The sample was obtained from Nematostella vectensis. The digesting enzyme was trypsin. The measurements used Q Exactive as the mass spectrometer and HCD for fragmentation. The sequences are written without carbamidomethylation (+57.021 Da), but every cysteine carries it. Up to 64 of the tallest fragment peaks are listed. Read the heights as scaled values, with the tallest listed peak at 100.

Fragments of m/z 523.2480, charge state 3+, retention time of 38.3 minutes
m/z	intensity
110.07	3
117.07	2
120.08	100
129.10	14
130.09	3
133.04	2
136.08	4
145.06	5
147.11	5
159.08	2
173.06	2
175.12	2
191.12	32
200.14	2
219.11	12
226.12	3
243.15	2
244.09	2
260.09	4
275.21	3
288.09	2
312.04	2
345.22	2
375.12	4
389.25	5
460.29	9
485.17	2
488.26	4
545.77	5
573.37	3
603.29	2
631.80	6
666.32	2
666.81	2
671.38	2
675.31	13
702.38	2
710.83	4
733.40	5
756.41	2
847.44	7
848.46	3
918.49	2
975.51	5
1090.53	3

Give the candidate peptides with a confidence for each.
  FASGDDGANCIANKK (99%)

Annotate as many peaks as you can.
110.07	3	?
117.07	2	int(SG-CO)
120.08	100	immonium F
129.10	14	y1-H2O
130.09	3	y1-NH3
133.04	2	immonium C(cam)
136.08	4	?
145.06	5	int(SG)
147.11	5	y1
159.08	2	int(AS)
173.06	2	int(GD)
175.12	2	?
191.12	32	a2
200.14	2	?
219.11	12	b2
226.12	3	?
243.15	2	int(NK)
244.09	2	int(DGA)
260.09	4	int(SGD)
275.21	3	y2
288.09	2	int(GDD)
312.04	2	?
345.22	2	?
375.12	4	int(SGDD)
389.25	5	y3
460.29	9	y4
485.17	2	?
488.26	4	y9(2+)
545.77	5	y10(2+)
573.37	3	y5
603.29	2	?
631.80	6	y12(2+)
666.32	2	?
666.81	2	?
671.38	2	?
675.31	13	y13(2+)
702.38	2	?
710.83	4	y14(2+)
733.40	5	y6
756.41	2	?
847.44	7	y7
848.46	3	?
918.49	2	y8
975.51	5	y9
1090.53	3	y10

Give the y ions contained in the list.
y1, y2, y3, y4, y5, y6, y7, y8, y9, y10, y12, y13 and y14.

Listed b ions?
b2.